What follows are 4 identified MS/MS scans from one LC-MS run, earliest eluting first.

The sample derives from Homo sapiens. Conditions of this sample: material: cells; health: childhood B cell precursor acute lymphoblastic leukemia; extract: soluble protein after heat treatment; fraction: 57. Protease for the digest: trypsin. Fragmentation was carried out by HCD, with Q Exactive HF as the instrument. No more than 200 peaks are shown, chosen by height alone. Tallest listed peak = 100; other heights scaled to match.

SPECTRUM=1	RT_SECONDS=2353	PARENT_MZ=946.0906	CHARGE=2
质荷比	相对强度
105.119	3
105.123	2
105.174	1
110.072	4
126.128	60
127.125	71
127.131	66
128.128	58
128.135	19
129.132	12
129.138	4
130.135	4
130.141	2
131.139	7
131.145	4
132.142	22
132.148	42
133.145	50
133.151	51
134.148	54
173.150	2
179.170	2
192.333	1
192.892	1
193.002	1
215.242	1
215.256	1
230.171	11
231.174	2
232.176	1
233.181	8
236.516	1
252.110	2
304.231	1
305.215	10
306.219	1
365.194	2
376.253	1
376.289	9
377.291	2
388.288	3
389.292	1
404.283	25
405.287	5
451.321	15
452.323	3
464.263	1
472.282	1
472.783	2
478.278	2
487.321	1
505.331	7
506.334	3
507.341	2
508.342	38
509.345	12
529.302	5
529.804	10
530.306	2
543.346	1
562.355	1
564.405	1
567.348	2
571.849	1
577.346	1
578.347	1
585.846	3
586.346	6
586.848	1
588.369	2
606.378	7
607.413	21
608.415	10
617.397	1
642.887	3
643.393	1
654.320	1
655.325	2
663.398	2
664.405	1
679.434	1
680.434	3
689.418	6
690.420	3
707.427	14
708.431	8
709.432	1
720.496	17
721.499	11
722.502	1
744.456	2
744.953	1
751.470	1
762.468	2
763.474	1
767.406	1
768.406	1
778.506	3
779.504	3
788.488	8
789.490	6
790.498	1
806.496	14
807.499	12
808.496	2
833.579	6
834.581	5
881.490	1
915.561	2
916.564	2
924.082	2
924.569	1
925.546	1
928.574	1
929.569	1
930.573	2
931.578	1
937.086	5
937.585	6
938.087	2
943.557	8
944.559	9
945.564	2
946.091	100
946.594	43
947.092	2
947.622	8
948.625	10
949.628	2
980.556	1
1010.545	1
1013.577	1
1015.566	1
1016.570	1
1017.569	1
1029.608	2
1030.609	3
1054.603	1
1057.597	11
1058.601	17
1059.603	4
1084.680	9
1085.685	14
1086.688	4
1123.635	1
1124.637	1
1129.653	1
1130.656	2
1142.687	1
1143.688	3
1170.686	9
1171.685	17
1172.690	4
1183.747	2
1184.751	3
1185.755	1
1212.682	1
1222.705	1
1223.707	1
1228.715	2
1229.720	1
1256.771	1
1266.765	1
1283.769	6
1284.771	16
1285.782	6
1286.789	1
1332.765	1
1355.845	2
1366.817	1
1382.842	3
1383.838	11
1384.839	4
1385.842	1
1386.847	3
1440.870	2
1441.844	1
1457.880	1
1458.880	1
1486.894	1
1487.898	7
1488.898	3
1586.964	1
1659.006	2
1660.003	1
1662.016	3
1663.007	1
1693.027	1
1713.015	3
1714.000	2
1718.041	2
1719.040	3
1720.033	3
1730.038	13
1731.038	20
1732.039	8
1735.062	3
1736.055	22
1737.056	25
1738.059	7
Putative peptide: (+304.21)-VTTTVHNIIVGK(+304.21) at M+1
Confidence: very strong
Labelled peaks: 451.321 y1+, 508.342 y2+, 607.413 y3+, 720.496 y4+, 833.579 y5+, 1084.680 y7+, 1183.747 y8+, 1486.894 y11+, 404.283 b1+, 505.331 b2+, 606.378 b3+, 707.427 b4+, 806.496 b5+, 943.557 b6+, 472.282 b6++, 1057.597 b7+, 529.302 b7++, 1170.686 b8+, 585.846 b8++, 1283.769 b9+, 1382.842 b10+, 487.321 b2-H2O+, 588.369 b3-H2O+, 689.418 b4-H2O+, 788.488 b5-H2O+, 925.546 b6-H2O+, 376.289 a1+, 679.434 a4+, 915.561 a6+, 1029.608 a7+, 1142.687 a8+, 252.110 HN internal, 365.194 HNI internal, 464.263 VHNI internal, 478.278 HNII internal, 110.072 imm(H), 305.215 tag ion, 126.128 tag reporter, 127.125 tag reporter, 127.131 tag reporter, 128.128 tag reporter, 128.135 tag reporter, 129.132 tag reporter, 129.138 tag reporter, 130.135 tag reporter, 130.141 tag reporter, 131.139 tag reporter, 131.145 tag reporter, 132.142 tag reporter, 132.148 tag reporter, 133.145 tag reporter, 133.151 tag reporter, 134.148 tag reporter, 306.219 tag ion 13C, 377.291 a1+ 13C, 405.287 b1+ 13C, 452.323 y1+ 13C, 472.783 b6++ 13C, 506.334 b2+ 13C, 507.341 b2+ 13C2, 509.345 y2+ 13C, 529.804 b7++ 13C, 530.306 b7++ 13C2, 586.346 b8++ 13C, 586.848 b8++ 13C2, 608.415 y3+ 13C, 680.434 a4+ 13C, 690.420 b4-H2O+ 13C, 708.431 b4+ 13C, 709.432 b4+ 13C2, 721.499 y4+ 13C, 722.502 y4+ 13C2, 789.490 b5-H2O+ 13C, 790.498 b5-H2O+ 13C2, 807.499 b5+ 13C, 808.496 b5+ 13C2, 834.581 y5+ 13C, 916.564 a6+ 13C, 944.559 b6+ 13C, 945.564 b6+ 13C2, 1030.609 a7+ 13C, 1058.601 b7+ 13C, 1059.603 b7+ 13C2, 1085.685 y7+ 13C, 1086.688 y7+ 13C2, 1143.688 a8+ 13C, 1171.685 b8+ 13C, 1172.690 b8+ 13C2, 1184.751 y8+ 13C, 1185.755 y8+ 13C2, 1284.771 b9+ 13C, 1285.782 b9+ 13C2, 1286.789 b9+ 13C3, 1383.838 b10+ 13C, 1384.839 b10+ 13C2, 1385.842 b10+ 13C3, 1487.898 y11+ 13C, 1488.898 y11+ 13C2

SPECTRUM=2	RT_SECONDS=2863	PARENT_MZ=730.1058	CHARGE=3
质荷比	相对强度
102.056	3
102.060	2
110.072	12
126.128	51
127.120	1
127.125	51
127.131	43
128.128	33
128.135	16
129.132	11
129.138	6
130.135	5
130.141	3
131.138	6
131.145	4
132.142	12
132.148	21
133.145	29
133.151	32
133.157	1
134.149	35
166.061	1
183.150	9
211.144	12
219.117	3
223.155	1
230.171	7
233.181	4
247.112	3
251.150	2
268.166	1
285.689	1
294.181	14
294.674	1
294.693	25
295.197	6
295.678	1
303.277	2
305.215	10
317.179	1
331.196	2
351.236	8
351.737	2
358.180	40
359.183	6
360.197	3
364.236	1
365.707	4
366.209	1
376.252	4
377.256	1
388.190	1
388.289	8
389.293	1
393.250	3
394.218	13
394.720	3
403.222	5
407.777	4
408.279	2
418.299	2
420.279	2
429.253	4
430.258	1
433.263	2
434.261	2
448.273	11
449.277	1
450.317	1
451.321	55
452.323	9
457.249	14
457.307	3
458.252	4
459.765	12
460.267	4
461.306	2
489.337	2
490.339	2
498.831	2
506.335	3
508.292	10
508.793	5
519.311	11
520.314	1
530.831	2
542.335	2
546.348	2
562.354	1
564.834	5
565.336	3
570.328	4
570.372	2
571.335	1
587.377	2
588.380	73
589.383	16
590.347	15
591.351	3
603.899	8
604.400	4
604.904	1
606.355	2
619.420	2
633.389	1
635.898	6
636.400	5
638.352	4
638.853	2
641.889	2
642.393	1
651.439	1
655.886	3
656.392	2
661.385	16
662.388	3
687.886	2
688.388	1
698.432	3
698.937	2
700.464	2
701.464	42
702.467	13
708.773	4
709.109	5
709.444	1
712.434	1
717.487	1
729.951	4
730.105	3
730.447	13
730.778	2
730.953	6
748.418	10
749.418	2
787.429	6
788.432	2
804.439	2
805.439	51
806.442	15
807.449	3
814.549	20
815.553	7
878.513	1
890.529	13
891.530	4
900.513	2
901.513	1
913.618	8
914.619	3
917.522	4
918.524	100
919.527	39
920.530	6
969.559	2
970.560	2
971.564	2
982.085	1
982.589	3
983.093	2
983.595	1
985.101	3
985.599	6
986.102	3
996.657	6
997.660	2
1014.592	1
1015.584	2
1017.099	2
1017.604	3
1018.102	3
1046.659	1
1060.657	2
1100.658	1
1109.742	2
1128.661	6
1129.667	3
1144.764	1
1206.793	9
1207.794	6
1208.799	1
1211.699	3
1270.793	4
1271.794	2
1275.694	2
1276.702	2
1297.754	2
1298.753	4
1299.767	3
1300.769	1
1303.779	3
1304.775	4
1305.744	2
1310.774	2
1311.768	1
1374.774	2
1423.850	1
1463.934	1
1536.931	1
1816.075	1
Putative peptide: (+304.21)-E(+14.02)AAASGLPLM(+15.99)VIIHK(+304.21)
Confidence: strong
Labelled peaks: 451.321 y1+, 588.380 y2+, 294.693 y2++, 701.464 y3+, 351.236 y3++, 814.549 y4+, 407.777 y4++, 913.618 y5+, 1060.657 y6+, 530.831 y6++, 587.377 y7++, 1270.793 y8+, 635.898 y8++, 448.273 b1+, 519.311 b2+, 590.347 b3+, 661.385 b4+, 748.418 b5+, 805.439 b6+, 918.524 b7+, 1015.584 b8+, 1128.661 b9+, 1275.694 b10+, 1374.774 b11+, 570.372 y2-H2O+, 996.657 y6-CH4SO+, 498.831 y6-CH4SO++, 1109.742 y7-CH4SO+, 1206.793 y8-CH4SO+, 603.899 y8-CH4SO++, 712.434 y10-NH3++, 1463.934 y11-CH4SO+, 787.429 b6-H2O+, 900.513 b7-H2O+, 1211.699 b10-CH4SO+, 1310.774 b11-CH4SO+, 1423.850 b12-CH4SO+, 1536.931 b13-CH4SO+, 420.279 a1+, 562.354 a3+, 633.389 a4+, 890.529 a7+, 708.773 precursor-CH4SO+++, 730.105 precursor+++, 183.150 LP-CO internal, 211.144 LP internal, 219.117 M(+15.99)V-CO internal, 223.155 IH-CO internal, 247.112 M(+15.99)V internal, 251.150 IH internal, 268.166 GLP internal, 358.180 PLM(+15.99) internal, 360.197 LM(+15.99)V internal, 364.236 IIH internal, 457.249 PLM(+15.99)V internal, 110.072 imm(H), 305.215 tag ion, 126.128 tag reporter, 127.120 tag reporter, 127.125 tag reporter, 127.131 tag reporter, 128.128 tag reporter, 128.135 tag reporter, 129.132 tag reporter, 129.138 tag reporter, 130.135 tag reporter, 130.141 tag reporter, 131.138 tag reporter, 131.145 tag reporter, 132.142 tag reporter, 132.148 tag reporter, 133.145 tag reporter, 133.151 tag reporter, 133.157 tag reporter, 134.149 tag reporter, 295.197 y2++ 13C, 351.737 y3++ 13C, 359.183 PLM(+15.99) internal 13C, 408.279 y4++ 13C, 449.277 b1+ 13C, 452.323 y1+ 13C, 458.252 PLM(+15.99)V internal 13C, 520.314 b2+ 13C, 589.383 y2+ 13C, 591.351 b3+ 13C, 604.400 y8-CH4SO++ 13C, 604.904 y8-CH4SO++ 13C2, 636.400 y8++ 13C, 662.388 b4+ 13C, 702.467 y3+ 13C, 709.109 precursor-CH4SO+++ 13C, 709.444 precursor-CH4SO+++ 13C2, 749.418 b5+ 13C, 788.432 b6-H2O+ 13C, 806.442 b6+ 13C, 807.449 b6+ 13C2, 815.553 y4+ 13C, 891.530 a7+ 13C, 901.513 b7-H2O+ 13C, 914.619 y5+ 13C, 919.527 b7+ 13C, 920.530 b7+ 13C2, 997.660 y6-CH4SO+ 13C, 1129.667 b9+ 13C, 1207.794 y8-CH4SO+ 13C, 1208.799 y8-CH4SO+ 13C2, 1271.794 y8+ 13C, 1276.702 b10+ 13C, 1311.768 b11-CH4SO+ 13C

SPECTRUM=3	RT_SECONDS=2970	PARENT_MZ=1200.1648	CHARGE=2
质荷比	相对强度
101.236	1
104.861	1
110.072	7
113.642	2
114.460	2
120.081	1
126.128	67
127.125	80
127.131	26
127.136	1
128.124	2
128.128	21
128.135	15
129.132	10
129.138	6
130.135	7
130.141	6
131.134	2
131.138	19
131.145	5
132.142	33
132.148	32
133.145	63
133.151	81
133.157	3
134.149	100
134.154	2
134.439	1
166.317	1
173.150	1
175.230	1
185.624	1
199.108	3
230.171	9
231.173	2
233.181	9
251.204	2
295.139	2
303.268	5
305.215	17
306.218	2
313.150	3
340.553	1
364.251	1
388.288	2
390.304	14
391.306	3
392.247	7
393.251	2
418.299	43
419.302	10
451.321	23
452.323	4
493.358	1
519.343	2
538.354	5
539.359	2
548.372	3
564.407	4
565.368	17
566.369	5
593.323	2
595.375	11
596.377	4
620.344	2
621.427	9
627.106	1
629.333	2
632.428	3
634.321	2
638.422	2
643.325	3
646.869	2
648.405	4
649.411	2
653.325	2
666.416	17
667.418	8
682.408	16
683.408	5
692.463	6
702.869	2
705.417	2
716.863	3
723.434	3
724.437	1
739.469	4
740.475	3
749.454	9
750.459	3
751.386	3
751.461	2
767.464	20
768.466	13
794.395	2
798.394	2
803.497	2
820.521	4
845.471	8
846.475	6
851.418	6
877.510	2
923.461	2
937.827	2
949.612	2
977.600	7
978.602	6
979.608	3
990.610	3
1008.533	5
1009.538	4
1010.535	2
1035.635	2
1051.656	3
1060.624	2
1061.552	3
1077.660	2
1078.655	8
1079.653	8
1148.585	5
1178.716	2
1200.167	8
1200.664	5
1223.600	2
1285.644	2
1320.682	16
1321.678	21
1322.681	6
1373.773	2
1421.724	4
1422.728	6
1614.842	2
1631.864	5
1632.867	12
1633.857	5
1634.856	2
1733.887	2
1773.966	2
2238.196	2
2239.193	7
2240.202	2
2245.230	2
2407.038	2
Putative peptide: (+304.21)-IFTTPLTPSQYYSGSK(+304.21) at M+1
Confidence: very strong
Labelled peaks: 451.321 y1+, 538.354 y2+, 595.375 y3+, 682.408 y4+, 845.471 y5+, 1008.533 y6+, 1320.682 y9+, 1421.724 y10+, 1631.864 y12+, 418.299 b1+, 565.368 b2+, 666.416 b3+, 767.464 b4+, 977.600 b6+, 1078.655 b7+, 1614.842 y12-NH3+, 648.405 b3-H2O+, 749.454 b4-H2O+, 1373.773 b10-NH3+, 390.304 a1+, 638.422 a3+, 739.469 a4+, 949.612 a6+, 199.108 TP internal, 295.139 PSQ-H2O internal, 313.150 PSQ internal, 120.081 imm(F), 305.215 tag ion, 126.128 tag reporter, 127.125 tag reporter, 127.131 tag reporter, 127.136 tag reporter, 128.124 tag reporter, 128.128 tag reporter, 128.135 tag reporter, 129.132 tag reporter, 129.138 tag reporter, 130.135 tag reporter, 130.141 tag reporter, 131.134 tag reporter, 131.138 tag reporter, 131.145 tag reporter, 132.142 tag reporter, 132.148 tag reporter, 133.145 tag reporter, 133.151 tag reporter, 133.157 tag reporter, 134.149 tag reporter, 134.154 tag reporter, 306.218 tag ion 13C, 391.306 a1+ 13C, 419.302 b1+ 13C, 452.323 y1+ 13C, 539.359 y2+ 13C, 566.369 b2+ 13C, 596.377 y3+ 13C, 649.411 b3-H2O+ 13C, 667.418 b3+ 13C, 683.408 y4+ 13C, 740.475 a4+ 13C, 750.459 b4-H2O+ 13C, 751.461 b4-H2O+ 13C2, 768.466 b4+ 13C, 846.475 y5+ 13C, 978.602 b6+ 13C, 979.608 b6+ 13C2, 1009.538 y6+ 13C, 1010.535 y6+ 13C2, 1079.653 b7+ 13C, 1321.678 y9+ 13C, 1322.681 y9+ 13C2, 1422.728 y10+ 13C, 1632.867 y12+ 13C, 1633.857 y12+ 13C2, 1634.856 y12+ 13C3

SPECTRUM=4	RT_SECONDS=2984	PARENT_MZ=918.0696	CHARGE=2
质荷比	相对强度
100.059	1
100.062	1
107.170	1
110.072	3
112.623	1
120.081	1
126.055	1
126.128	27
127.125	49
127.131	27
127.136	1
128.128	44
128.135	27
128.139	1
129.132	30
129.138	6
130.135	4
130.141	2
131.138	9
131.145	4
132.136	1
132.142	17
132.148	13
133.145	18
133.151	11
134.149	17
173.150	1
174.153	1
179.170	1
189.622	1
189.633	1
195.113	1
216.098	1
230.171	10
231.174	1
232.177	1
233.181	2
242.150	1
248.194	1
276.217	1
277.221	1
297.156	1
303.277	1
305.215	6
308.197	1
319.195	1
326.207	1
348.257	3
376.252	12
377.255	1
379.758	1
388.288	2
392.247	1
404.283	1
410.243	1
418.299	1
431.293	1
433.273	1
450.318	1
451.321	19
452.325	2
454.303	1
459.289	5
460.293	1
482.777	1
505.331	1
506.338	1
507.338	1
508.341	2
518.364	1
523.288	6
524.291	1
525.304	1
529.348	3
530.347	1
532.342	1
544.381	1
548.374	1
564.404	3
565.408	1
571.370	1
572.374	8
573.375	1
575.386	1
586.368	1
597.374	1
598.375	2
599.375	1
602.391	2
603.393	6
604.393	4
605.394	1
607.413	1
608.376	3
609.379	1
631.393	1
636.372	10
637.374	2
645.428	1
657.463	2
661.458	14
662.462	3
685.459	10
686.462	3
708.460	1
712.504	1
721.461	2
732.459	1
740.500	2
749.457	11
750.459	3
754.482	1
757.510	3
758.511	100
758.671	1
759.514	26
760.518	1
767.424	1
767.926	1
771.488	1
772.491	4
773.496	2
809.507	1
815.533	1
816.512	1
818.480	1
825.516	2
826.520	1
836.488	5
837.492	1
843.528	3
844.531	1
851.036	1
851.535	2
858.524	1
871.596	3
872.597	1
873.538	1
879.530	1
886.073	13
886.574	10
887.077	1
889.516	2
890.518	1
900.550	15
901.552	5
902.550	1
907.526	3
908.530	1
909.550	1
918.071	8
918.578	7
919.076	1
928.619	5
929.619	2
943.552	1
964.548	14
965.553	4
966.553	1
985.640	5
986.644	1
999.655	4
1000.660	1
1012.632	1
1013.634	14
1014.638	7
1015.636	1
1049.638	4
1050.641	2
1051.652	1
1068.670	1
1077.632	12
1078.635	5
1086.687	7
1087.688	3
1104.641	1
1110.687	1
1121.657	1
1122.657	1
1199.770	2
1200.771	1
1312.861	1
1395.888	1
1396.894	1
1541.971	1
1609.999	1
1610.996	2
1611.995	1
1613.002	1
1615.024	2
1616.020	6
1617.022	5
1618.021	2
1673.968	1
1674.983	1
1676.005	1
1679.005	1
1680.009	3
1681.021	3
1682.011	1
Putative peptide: (+304.21)-AM(+15.99)LISAGLPPLK(+304.21)
Confidence: very strong
Labelled peaks: 451.321 y1+, 564.404 y2+, 661.458 y3+, 758.511 y4+, 871.596 y5+, 928.619 y6+, 999.655 y7+, 1086.687 y8+, 1199.770 y9+, 1312.861 y10+, 376.252 b1+, 523.288 b2+, 636.372 b3+, 749.457 b4+, 836.488 b5+, 907.526 b6+, 964.548 b7+, 1077.632 b8+, 740.500 y4-H2O+, 1068.670 y8-H2O+, 1395.888 y11-CH4SO+, 459.289 b2-CH4SO+, 572.374 b3-CH4SO+, 685.459 b4-CH4SO+, 772.491 b5-CH4SO+, 818.480 b5-H2O+, 843.528 b6-CH4SO+, 889.516 b6-H2O+, 900.550 b7-CH4SO+, 1013.634 b8-CH4SO+, 1110.687 b9-CH4SO+, 348.257 a1+, 608.376 a3+, 721.461 a4+, 879.530 a6+, 1049.638 a8+, 886.073 precursor-CH4SO++, 909.550 precursor-NH3++, 918.071 precursor++, 195.113 PP internal, 216.098 SAG internal, 242.150 AGL internal, 308.197 LPP internal, 305.215 tag ion, 126.128 tag reporter, 127.125 tag reporter, 127.131 tag reporter, 127.136 tag reporter, 128.128 tag reporter, 128.135 tag reporter, 128.139 tag reporter, 129.132 tag reporter, 129.138 tag reporter, 130.135 tag reporter, 130.141 tag reporter, 131.138 tag reporter, 131.145 tag reporter, 132.136 tag reporter, 132.142 tag reporter, 132.148 tag reporter, 133.145 tag reporter, 133.151 tag reporter, 134.149 tag reporter, 377.255 b1+ 13C, 452.325 y1+ 13C, 460.293 b2-CH4SO+ 13C, 524.291 b2+ 13C, 565.408 y2+ 13C, 573.375 b3-CH4SO+ 13C, 609.379 a3+ 13C, 637.374 b3+ 13C, 662.462 y3+ 13C, 686.462 b4-CH4SO+ 13C, 750.459 b4+ 13C, 759.514 y4+ 13C, 760.518 y4+ 13C2, 773.496 b5-CH4SO+ 13C, 837.492 b5+ 13C, 844.531 b6-CH4SO+ 13C, 872.597 y5+ 13C, 886.574 precursor-CH4SO++ 13C, 887.077 precursor-CH4SO++ 13C2, 890.518 b6-H2O+ 13C, 901.552 b7-CH4SO+ 13C, 902.550 b7-CH4SO+ 13C2, 908.530 b6+ 13C, 918.578 precursor++ 13C, 919.076 precursor++ 13C2, 929.619 y6+ 13C, 965.553 b7+ 13C, 966.553 b7+ 13C2, 1000.660 y7+ 13C, 1014.638 b8-CH4SO+ 13C, 1015.636 b8-CH4SO+ 13C2, 1050.641 a8+ 13C, 1051.652 a8+ 13C2, 1078.635 b8+ 13C, 1087.688 y8+ 13C, 1200.771 y9+ 13C, 1396.894 y11-CH4SO+ 13C